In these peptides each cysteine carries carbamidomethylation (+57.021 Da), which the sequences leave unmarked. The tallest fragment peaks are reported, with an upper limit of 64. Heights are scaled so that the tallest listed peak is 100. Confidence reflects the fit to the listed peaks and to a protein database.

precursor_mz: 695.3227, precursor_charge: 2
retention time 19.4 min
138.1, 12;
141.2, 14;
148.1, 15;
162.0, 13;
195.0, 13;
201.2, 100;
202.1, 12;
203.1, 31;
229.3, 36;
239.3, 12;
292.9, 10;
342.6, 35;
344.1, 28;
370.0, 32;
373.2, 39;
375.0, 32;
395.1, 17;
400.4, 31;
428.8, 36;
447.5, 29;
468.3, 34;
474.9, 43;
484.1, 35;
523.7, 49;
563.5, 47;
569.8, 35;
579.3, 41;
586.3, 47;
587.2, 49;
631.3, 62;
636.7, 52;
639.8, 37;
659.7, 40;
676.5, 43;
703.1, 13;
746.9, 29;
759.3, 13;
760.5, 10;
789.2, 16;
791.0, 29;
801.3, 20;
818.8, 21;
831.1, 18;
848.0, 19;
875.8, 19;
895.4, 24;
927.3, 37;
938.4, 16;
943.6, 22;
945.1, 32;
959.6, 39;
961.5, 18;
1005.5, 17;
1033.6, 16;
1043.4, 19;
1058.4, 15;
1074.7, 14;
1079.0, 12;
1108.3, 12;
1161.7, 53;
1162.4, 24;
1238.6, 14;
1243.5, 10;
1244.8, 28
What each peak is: 373.2 [y3+], 959.6 [y8+], 523.7 [y9++], 1161.7 [y10+], 229.3 [b2+], 344.1 [b3+], 1243.5 [b11+], 201.2 [a2+], 631.3 [y5+ or b6+], 759.3 [y6+ or b7+]
Putative IDs:
#1 DLDSAEKEEPEK 99%
Calculated mass: 1388.6307 Da | Precursor error: +0.1 ppm | Matched intensity: 24% | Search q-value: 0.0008 | Precursor neutral mass: 1388.631 Da | Order not fixed by the main ion series: D1-L2, A5-E9, P10-E11

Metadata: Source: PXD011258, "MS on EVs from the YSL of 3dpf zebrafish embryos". The sample was sourced from Danio rerio. Embryos dissociated with collagenase I; exosomes isolated from supernatant by ultracentrifugation; GFP-trap enrichment; nanoLC C18 100 min gradient on Orbitrap Fusion, HCD with ion trap MS2. Peptides were produced with trypsin as the protease. Instrument: LTQ Orbitrap, HCD. Low-resolution MS/MS; allow 0.5 m/z on fragment masses.